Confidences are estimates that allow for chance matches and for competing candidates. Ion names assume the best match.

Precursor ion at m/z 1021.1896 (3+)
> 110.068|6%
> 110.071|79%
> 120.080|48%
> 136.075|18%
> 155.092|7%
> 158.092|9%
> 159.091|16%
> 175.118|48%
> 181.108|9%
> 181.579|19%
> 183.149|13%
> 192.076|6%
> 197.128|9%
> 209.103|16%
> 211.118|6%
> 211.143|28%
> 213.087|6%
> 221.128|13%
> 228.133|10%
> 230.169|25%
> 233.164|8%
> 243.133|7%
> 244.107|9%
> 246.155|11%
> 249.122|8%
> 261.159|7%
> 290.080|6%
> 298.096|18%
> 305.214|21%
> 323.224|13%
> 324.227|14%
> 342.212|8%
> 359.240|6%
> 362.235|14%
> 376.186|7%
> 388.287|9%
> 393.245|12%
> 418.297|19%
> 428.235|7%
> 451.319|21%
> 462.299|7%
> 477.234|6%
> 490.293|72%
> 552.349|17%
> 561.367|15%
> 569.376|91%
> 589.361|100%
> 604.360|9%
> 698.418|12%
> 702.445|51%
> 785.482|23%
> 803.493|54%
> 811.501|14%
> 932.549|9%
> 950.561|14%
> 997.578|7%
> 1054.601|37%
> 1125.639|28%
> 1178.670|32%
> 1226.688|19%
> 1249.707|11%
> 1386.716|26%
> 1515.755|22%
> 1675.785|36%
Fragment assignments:
589.361 b3
569.376 y5
110.071 Imm-H
490.293 b2
803.493 b5
702.445 b4
175.118 y1
120.080 Imm-F
1054.601 y9
1675.785 y14
1178.670 b8
1125.639 y10
211.143 int. PL
1386.716 y12
785.482 b5-H2O
1515.755 y13
305.214 intact tag
1226.688 y11
298.096 int. HC[Carbamidomethyl]
552.349 y5-NH3
159.091 Imm-W
209.103 int. AH
561.367 a3
324.227 int. PLL
811.501 y7
362.235 b1
950.561 b6
183.149 int. PL-CO
221.128 int. TF-CO
698.418 y6
1249.707 b9
246.155 y2
228.133 int. QV
932.549 b6-H2O
158.092 y1-NH3
181.108 int. AH-CO
244.107 int. GW
342.212 y3-NH3
249.122 int. TF
233.164 int. FL-CO
462.299 a2
997.578 y8
376.186 int. FLD
261.159 int. FL
243.133 int. LE
290.080 int. C[Carbamidomethyl]E
359.240 y3
477.234 int. TFLD
Suggested sequence: [TMTpro]-GQVITFLDAHC[Carbamidomethyl]EC[Carbamidomethyl]TAGWLEPLLAR
Chance of being right: 99%
Mods: a TMTpro tag on the N-terminus, carbamidomethylation on C11 and carbamidomethylation on C13
Chemical formula: C130[13C]7H214N34[15N]2O39S2
Calculated monoisotopic mass: 3060.5486 Da
Matched intensity: 86%
From protein: Polypeptide N-acetylgalactosaminyltransferase 1 (Galnt1, O08912)
Residues: 202-225
Taxon: Mus musculus
Stretches of unproven order: L7-D8, P20-L21

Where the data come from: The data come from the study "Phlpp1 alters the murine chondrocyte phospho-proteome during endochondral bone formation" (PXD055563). Sample source (organism): Mus musculus. Sample details: material: chondrocytes; extract: total protein (unenriched); fraction: 11. Cleavage enzyme: trypsin. Note that the instrument was Orbitrap Fusion Lumos.